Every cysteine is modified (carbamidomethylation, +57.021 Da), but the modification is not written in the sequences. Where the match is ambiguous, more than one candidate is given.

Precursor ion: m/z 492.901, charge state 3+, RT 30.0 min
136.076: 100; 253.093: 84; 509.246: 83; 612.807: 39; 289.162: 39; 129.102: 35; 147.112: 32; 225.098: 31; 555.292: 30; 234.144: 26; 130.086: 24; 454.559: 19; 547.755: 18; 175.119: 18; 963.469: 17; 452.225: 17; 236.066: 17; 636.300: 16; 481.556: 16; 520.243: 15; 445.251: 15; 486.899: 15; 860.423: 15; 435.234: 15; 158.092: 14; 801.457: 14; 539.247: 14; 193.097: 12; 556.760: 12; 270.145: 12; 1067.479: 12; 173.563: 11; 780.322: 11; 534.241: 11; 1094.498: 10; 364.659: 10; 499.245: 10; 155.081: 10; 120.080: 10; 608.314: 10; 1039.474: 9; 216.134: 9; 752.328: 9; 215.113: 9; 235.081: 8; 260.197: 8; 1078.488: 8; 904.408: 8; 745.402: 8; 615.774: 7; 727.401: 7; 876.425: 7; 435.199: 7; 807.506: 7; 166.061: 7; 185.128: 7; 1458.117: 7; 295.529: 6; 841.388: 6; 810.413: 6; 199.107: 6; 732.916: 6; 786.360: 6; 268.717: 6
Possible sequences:
- DHDGFRIPSSMSK	99%
Intensity explained: 41%; Bonds covered: 9 of 12; Order not shown by the fragments: G4-R6
Peaks accounted for:
120.08: imm(F)
129.10: y1-H2O
130.09: y1-NH3
147.11: y1
216.13: y2-H2O
225.10: a2
234.14: y2
235.08: b2-H2O
253.09: b2
364.66: b6++
454.56: y12+++
486.90: prec-H2O+++
539.25: y5
547.76: b10-H2O++
555.29: y10++
556.76: b10++
612.81: y11++
636.30: y6
841.39: b7
1094.50: b10-H2O
Apparently also in the isolation window: SSLPHHMGGYYEVGYGGR (4+, m/z 492.48): y1 175.12, y3 289.16, y4 452.23, y5 509.25, y6 608.31, b9 904.41

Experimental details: The protein sample was treated with trypsin for digestion. What were the spectra measured on? Orbitrap Fusion.